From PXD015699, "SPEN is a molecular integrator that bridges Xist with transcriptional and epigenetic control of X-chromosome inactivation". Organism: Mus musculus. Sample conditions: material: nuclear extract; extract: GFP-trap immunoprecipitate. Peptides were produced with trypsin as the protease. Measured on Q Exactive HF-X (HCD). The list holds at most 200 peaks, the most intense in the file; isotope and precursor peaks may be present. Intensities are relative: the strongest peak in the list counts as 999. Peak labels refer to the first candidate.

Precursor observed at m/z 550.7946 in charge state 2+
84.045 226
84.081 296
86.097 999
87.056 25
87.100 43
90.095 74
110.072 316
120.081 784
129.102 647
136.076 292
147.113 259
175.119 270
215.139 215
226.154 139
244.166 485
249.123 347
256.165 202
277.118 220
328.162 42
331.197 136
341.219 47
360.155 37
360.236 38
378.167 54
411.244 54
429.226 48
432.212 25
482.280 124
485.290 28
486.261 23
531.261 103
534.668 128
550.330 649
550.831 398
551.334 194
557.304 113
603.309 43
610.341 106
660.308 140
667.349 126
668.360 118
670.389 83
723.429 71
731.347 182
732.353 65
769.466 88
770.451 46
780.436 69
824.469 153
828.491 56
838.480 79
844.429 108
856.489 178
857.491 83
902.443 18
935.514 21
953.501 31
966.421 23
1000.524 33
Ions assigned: imm. E-H2O 84.05, imm. L/I 86.10, imm. L/I iso1 87.10, imm. F 120.08, a2 249.12, b2 277.12, QAQ internal 328.16, b3-H2O 360.16, b3 378.17, y4 411.24, y5 482.28, y6 610.34, y7 723.43, y8 824.47, y9-H2O 935.51, y9 953.50
Proposed sequence: FETLQAQAGK(+8)
Estimated confidence: 0.90
Alternative assignments: -
PTMs: a heavy SILAC label on K10
Chemical formula: C42[13C]6H77N11[15N]2O16
Monoisotopic mass: 1099.5753 Da
Mass error: -0.6 ppm
Explained intensity: 33%
Bond coverage: 6 of 9
Source protein: Keratin, type II cytoskeletal 7 (Krt7, Q9DCV7)
Position in protein: 281-290
Taxon: Mus musculus
Neutral mass: 1099.575 Da
Order not shown by the fragments: Q7-K10